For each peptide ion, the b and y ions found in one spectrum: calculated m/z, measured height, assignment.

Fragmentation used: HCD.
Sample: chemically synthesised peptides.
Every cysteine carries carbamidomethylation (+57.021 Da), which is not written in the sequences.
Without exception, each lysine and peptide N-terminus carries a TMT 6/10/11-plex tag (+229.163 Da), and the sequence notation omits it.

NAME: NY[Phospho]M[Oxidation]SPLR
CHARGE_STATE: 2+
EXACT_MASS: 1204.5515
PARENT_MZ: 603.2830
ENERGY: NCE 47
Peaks
(175.119, 100) "y1",
(288.203, 5) "y2",
(344.213, 44) "b1",
(385.256, 49) "y3",
(472.288, 15) "y4",
(587.243, 25) "b2",
(734.278, 2) "b3",
(821.310, 1) "b4"

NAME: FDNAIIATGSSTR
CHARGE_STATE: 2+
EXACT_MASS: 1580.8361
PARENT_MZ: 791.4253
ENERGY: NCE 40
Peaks
(175.119, 68) "y1",
(276.167, 15) "y2",
(363.199, 9) "y3",
(377.239, 33) "b1",
(450.231, 7) "y4",
(492.266, 92) "b2",
(507.252, 16) "y5",
(606.308, 54) "b3",
(608.300, 15) "y6",
(677.346, 100) "b4",
(679.337, 24) "y7",
(790.430, 77) "b5",
(792.421, 23) "y8",
(903.514, 25) "b6",
(905.505, 13) "y9",
(974.551, 10) "b7",
(976.542, 10) "y10",
(1075.599, 2) "b8",
(1090.585, 39) "y11",
(1132.620, 2) "b9",
(1205.612, 11) "y12"

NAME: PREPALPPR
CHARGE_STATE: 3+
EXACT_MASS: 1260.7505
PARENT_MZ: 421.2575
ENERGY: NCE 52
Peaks
(175.119, 100) "y1",
(242.166, 37) "b2++",
(272.172, 31) "y2",
(306.687, 18) "b3++",
(355.213, 36) "b4++",
(369.224, 38) "y3",
(390.732, 16) "b5++",
(447.274, 2) "b6++",
(482.309, 7) "y4",
(483.324, 6) "b2",
(553.346, 7) "y5",
(612.367, 4) "b3",
(650.398, 9) "y6",
(709.419, 9) "b4",
(780.457, 7) "b5"

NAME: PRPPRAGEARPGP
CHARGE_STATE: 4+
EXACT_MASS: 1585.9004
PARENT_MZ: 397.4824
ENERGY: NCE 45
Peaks
(116.071, 100) "y1",
(173.092, 75) "y2",
(242.166, 43) "b2++",
(249.145, 4) "y5++",
(270.145, 64) "y3",
(278.515, 10) "b5+++",
(290.692, 25) "b3++",
(321.201, 7) "b7+++",
(339.218, 3) "b4++",
(364.215, 24) "b8+++",
(387.895, 8) "b9+++",
(426.246, 10) "y4",
(455.746, 12) "y9++",
(483.324, 7) "b2",
(491.286, 5) "b12+++",
(497.283, 67) "y5",
(504.273, 27) "y10++",
(545.820, 19) "b8++",
(552.799, 22) "y11++",
(581.338, 32) "b9++",
(626.326, 5) "y6",
(683.347, 16) "y7",
(754.384, 24) "y8",
(1007.538, 5) "y10"

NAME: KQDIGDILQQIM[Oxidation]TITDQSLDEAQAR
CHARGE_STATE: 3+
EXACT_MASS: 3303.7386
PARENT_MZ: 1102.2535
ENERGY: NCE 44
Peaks
(175.119, 13) "y1",
(246.156, 4) "y2",
(294.218, 1) "b1++",
(358.247, 2) "b2++",
(374.215, 2) "y3",
(415.760, 35) "b3++",
(445.252, 10) "y4",
(472.302, 3) "b4++",
(500.813, 3) "b5++",
(558.327, 100) "b6++",
(574.294, 25) "y5",
(587.428, 7) "b1",
(614.869, 16) "b7++",
(671.411, 9) "b8++",
(689.321, 4) "y6",
(715.487, 3) "b2",
(735.440, 6) "b9++",
(799.469, 2) "b10++",
(802.405, 3) "y7",
(830.514, 18) "b3",
(889.437, 5) "y8",
(943.598, 2) "b4",
(1017.496, 11) "y9",
(1115.646, 29) "b6",
(1132.523, 3) "y10",
(1228.730, 5) "b7",
(1233.571, 6) "y11",
(1341.814, 4) "b8",
(1346.655, 3) "y12",
(1447.702, 2) "y13",
(1469.873, 1) "b9"

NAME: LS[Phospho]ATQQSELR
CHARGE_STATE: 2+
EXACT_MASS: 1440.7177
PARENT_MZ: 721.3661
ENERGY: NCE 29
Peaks
(175.119, 53) "y1",
(288.203, 100) "y2",
(343.254, 55) "b1",
(417.246, 7) "y3",
(504.278, 11) "y4",
(510.253, 15) "b2",
(581.290, 5) "b3",
(632.336, 13) "y5",
(760.395, 12) "y6",
(810.396, 5) "b5",
(861.442, 20) "y7",
(932.480, 47) "y8",
(938.455, 6) "b6",
(1099.478, 5) "y9",
(1154.529, 6) "b8",
(1267.613, 5) "b9"

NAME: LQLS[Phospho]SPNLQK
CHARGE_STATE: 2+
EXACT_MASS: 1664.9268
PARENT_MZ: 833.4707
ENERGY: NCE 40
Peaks
(343.254, 87) "b1",
(376.276, 63) "y1",
(414.761, 1) "y5++",
(471.313, 100) "b2",
(504.334, 37) "y2",
(584.397, 22) "b3",
(617.418, 18) "y3",
(731.461, 9) "y4",
(828.514, 42) "y5",
(915.546, 16) "y6"

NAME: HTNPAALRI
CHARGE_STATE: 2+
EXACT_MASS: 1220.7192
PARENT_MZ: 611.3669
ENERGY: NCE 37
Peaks
(132.102, 9) "y1",
(288.203, 18) "y2",
(340.190, 44) "b4++",
(367.229, 60) "b1",
(375.708, 69) "b5++",
(411.227, 46) "b6++",
(468.277, 27) "b2",
(545.820, 63) "b8++",
(582.320, 72) "b3",
(640.414, 57) "y6",
(750.410, 30) "b5",
(754.457, 22) "y7",
(821.447, 47) "b6",
(855.505, 100) "y8",
(934.531, 25) "b7"

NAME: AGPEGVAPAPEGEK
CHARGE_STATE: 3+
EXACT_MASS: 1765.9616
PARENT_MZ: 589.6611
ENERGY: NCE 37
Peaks
(301.207, 6) "b1",
(358.229, 9) "b2",
(376.276, 49) "y1",
(394.721, 100) "y5++",
(430.240, 4) "y6++",
(478.766, 8) "y7++",
(505.318, 14) "y2",
(514.285, 4) "y8++",
(562.340, 77) "y3",
(584.324, 17) "b4",
(641.346, 94) "b5",
(691.382, 38) "y4",
(740.414, 63) "b6",
(788.435, 80) "y5",
(811.451, 78) "b7",
(859.472, 11) "y6",
(956.525, 19) "y7",
(979.541, 13) "b9"

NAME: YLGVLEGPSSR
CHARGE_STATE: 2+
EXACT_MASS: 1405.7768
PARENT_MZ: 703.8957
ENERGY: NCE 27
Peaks
(175.119, 18) "y1",
(262.151, 3) "y2",
(393.234, 41) "b1",
(446.236, 5) "y4",
(503.257, 100) "y5",
(506.318, 25) "b2",
(563.339, 11) "b3",
(632.300, 8) "y6",
(662.407, 25) "b4",
(745.384, 14) "y7",
(775.492, 16) "b5",
(844.452, 2) "y8",
(901.474, 23) "y9",
(904.534, 51) "b6",
(961.556, 10) "b7",
(1014.558, 20) "y10",
(1232.672, 3) "b10"

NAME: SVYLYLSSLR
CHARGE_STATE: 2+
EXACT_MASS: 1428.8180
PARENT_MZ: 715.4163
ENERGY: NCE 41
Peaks
(175.119, 80) "y1",
(288.203, 16) "y2",
(317.202, 56) "b1",
(375.235, 8) "y3",
(416.271, 42) "b2",
(462.267, 13) "y4",
(575.351, 10) "y5",
(579.334, 81) "b3",
(692.418, 100) "b4",
(738.414, 17) "y6",
(851.499, 11) "y7",
(855.481, 54) "b5",
(968.565, 11) "b6",
(1014.562, 19) "y8",
(1055.597, 9) "b7",
(1113.630, 10) "y9",
(1255.714, 11) "b9"